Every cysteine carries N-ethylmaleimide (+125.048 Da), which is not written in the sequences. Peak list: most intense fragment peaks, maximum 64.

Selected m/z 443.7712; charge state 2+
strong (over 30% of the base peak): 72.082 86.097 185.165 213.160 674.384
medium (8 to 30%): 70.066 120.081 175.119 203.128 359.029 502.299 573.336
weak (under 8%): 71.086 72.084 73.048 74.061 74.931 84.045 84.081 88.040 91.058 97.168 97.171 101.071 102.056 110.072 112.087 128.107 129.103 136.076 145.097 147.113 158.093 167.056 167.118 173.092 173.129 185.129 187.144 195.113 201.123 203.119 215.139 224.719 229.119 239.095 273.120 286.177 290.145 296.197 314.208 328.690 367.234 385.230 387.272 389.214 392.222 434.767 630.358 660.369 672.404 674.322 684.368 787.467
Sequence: VITALVDR
Probability: 0.99
PTMs: none
Precursor mass error: -0.6 ppm
Share of listed intensity explained: 77%
Cleavages seen: 7 of 7
Protein match: Kinesin-like protein Klp61F (Klp61F, P46863)
Residues: 295-302
Measured neutral mass: 885.528 Da
Order not shown by the fragments: none
Annotation: 72.082 = immonium V, 74.061 = immonium T, 86.097 = immonium L/I, 88.040 = immonium D, 112.087 = immonium R-17, 145.097 = int. TA-28, 158.093 = y1-17, 173.092 = int. TA, 175.119 = y1, 185.129 = int. AL, 185.165 = a2, 187.144 = int. IT-28, 213.160 = b2, 215.139 = int. IT, 273.120 = y2-17, 286.177 = int. ITA, 290.145 = y2, 296.197 = b3-18, 314.208 = b3, 328.690 = y6-18^2+, 367.234 = b4-18, 385.230 = y7-18^2+, 389.214 = y3, 434.767 = precursor-18^2+, 502.299 = y4, 573.336 = y5, 674.384 = y6, 787.467 = y7

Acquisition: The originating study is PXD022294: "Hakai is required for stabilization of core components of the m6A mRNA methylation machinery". The sample was obtained from Drosophila melanogaster. The sample: strain: S2R+; material: cells; genotype: control knockdown (lacZ dsRNA). Protease: trypsin. These are HCD spectra acquired on Q Exactive Plus.